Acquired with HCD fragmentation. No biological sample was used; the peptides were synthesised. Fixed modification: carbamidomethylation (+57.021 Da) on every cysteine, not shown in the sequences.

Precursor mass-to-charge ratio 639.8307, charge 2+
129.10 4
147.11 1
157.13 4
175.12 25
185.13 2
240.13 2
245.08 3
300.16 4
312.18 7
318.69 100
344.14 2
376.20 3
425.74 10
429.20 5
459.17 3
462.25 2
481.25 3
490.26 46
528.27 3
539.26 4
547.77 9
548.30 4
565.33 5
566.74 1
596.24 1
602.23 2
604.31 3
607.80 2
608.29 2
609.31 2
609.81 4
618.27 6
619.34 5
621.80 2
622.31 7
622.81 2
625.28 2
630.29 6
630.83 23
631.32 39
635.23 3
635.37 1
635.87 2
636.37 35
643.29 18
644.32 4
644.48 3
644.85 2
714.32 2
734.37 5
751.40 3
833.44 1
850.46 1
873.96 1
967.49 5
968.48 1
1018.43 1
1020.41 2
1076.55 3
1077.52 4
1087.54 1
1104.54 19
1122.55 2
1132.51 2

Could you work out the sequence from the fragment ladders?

The precursor m/z of 639.8307 at charge 2+ translates to a neutral mass of 1277.647 Da.

y-ion ladder, read starting at the C-terminus, from H2O plus a proton (19.018):
y1 175.12: +156.10 = R
y2 312.18: +137.06 = H
y4 565.33: +253.15 = perhaps P + R (order unknown)
y5 636.37: +71.04 = A
y6 751.40: +115.03 = D
What remains between the final y ion and the whole peptide (MH+)? 527.25 = an unresolved gap

b series | from N-terminus | start H+ (1.007):
b2 185.13: +184.12 = perhaps A + L/I (order unknown)
b3 300.16: +115.03 = D
b4 429.20: +129.04 = E
b5 528.27: +99.07 = V
b6 643.29: +115.02 = D
b ion 967.49: +324.20 = an unresolved gap
b ion 1104.54: +137.05 = H
The whole peptide (MH+ - H2O) lies 156.10 above the last b ion, matching R

Sequence with mass gaps: {184.12}DEVDA{253.15}HR.

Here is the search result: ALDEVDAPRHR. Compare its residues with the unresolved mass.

AL accounts for the 184.12 gap (calc. 184.121).
PR accounts for the 253.15 gap (calc. 253.154).
Total: 1277.648 Da calculated, 1277.647 Da from the precursor.

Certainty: confident, 99%
Marked peaks:
- y5^2, 318.69
- y8^2, 490.26
- prec-NH3^2, 631.32
- y5, 636.37
- y1, 175.12
- prec-H2O^2, 630.83
- b10, 1104.54
- b6, 643.29
- y7^2, 425.74
- y9^2, 547.77
- y2, 312.18
- b4, 429.20
- y4, 565.33
- y5-NH3, 619.34
- y6-NH3, 734.37
- b9, 967.49
- y4-NH3, 548.30
- b3, 300.16
- y9-NH3^2, 539.26
- a2, 157.13
- a10, 1076.55
- b5, 528.27
- y6, 751.40
- internal-DE, 245.08
- y10^2, 604.31
- y6^2, 376.20
- y8-H2O^2, 481.25
- internal-DEVD, 459.17
- b6-H2O, 625.28
- b2, 185.13
- internal-DEV, 344.14
- y7-NH3, 833.44